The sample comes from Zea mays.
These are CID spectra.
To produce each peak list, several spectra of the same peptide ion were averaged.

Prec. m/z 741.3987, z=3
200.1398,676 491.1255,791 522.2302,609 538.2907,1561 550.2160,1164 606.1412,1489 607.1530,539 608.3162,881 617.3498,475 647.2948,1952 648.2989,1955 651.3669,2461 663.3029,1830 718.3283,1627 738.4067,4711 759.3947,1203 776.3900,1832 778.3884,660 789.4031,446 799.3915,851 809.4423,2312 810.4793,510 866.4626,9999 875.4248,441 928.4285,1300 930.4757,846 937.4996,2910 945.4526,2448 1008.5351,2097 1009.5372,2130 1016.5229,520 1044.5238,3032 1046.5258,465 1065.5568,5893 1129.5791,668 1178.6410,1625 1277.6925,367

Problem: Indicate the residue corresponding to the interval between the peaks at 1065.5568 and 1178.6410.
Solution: That is a gap of 113.0842, so it matches leucine or isoleucine (L/I) (residue mass 113.0841).

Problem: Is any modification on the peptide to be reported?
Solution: No modification to report.

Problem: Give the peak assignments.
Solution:
538.2907: y_4
738.4067: y_6
809.4423: y_7
866.4626: y_8
937.4996: y_9
1008.5351: y_10
1065.5568: y_11
1178.6410: y_12
759.3947: b_7
945.4526: b_9
1044.5238: b_10
928.4285: b_9-NH3
200.1398: a_2
1016.5229: a_10
647.2948: int. PLSYAD
1009.5372: y_10 isotope

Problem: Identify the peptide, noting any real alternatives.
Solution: QVPLSYADAVIGAAGASISYIR (firm, 99%)

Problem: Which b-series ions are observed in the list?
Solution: b7, b9 and b10.

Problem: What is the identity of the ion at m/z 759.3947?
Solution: The ion b_7 gives the peak at m/z 759.3947; it corresponds to the first 7 residues (QVPLSYA), charge 1+.